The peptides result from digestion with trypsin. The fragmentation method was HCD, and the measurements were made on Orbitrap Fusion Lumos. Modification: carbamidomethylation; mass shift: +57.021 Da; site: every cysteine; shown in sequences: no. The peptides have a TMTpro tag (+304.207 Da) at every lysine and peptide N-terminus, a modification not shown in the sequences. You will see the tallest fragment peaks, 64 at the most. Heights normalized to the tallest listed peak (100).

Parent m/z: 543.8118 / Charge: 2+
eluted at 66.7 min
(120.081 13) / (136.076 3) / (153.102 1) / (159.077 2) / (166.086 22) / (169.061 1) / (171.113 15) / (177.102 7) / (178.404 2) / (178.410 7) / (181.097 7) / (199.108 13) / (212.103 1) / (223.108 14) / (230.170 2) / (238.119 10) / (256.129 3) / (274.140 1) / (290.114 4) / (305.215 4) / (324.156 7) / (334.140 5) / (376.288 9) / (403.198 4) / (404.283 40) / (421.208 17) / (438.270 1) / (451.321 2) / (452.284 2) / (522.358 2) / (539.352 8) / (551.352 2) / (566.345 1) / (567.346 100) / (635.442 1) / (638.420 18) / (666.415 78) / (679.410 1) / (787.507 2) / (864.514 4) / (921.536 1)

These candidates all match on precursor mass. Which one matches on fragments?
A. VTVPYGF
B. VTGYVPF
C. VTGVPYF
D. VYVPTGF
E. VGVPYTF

D; VYVPTGF.

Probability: 99%
Annotated peaks: y1 = 166.086; y2 = 223.108; y3 = 324.156; y4 = 421.208; b1 = 404.283; b2 = 567.346; b3 = 666.415; b5 = 864.514; b6 = 921.536; y4-H2O = 403.198; a1 = 376.288; a2 = 539.352; a3 = 638.420; internal TG = 159.077; internal PT-CO = 171.113; internal PT-H2O = 181.097; internal PT = 199.108; internal PTG-H2O = 238.119; internal PTG = 256.129; imm. F = 120.081; imm. Y = 136.076; whole tag = 305.215